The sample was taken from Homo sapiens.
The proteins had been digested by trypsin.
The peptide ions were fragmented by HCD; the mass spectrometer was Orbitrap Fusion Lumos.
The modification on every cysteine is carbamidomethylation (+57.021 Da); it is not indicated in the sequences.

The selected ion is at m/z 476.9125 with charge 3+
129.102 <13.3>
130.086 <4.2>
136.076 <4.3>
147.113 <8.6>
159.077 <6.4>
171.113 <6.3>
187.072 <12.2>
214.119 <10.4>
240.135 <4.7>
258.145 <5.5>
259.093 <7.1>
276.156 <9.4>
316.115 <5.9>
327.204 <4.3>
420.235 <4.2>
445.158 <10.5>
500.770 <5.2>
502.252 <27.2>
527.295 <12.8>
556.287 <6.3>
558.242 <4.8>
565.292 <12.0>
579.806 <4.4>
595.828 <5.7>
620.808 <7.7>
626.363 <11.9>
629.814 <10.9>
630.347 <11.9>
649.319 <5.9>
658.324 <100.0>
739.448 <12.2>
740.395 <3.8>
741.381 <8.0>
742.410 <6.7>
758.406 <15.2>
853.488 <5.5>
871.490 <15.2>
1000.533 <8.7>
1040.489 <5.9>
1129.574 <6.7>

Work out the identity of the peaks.
y(1) +K = 147.113, y(2) +E = 276.156, y(4) +PE = 502.252, y(5) +K = 630.347, y(6) +Q = 758.406, y(7) +I = 871.490, y(8) +E = 1000.533, y(8)²⁺ = 500.770, y(9) +E = 1129.574, y(9)²⁺ = 565.292, y(10)²⁺ +E = 629.814, y(11)²⁺ +G = 658.324, b(2) +IG = 171.113, b(5) +EEE = 558.242, y(1)-H2O = 129.102, y(1)-NH3 = 130.086, y(2)-H2O = 258.145, y(6)-H2O = 740.395, y(6)-NH3 = 741.381, y(7)-H2O = 853.488, y(9)-H2O²⁺ = 556.287, y(10)-H2O²⁺ = 620.808, y(11)-H2O²⁺ = 649.319, internal GE-CO = 159.077, internal GE = 187.072, internal EE = 259.093, internal GEE = 316.115, internal GEEE = 445.158

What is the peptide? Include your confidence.
* IGEEEIQKPEEK (99%)

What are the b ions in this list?
b2 and b5.

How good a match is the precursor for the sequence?
+0.9 ppm, based on a calculated m/z of 476.9121.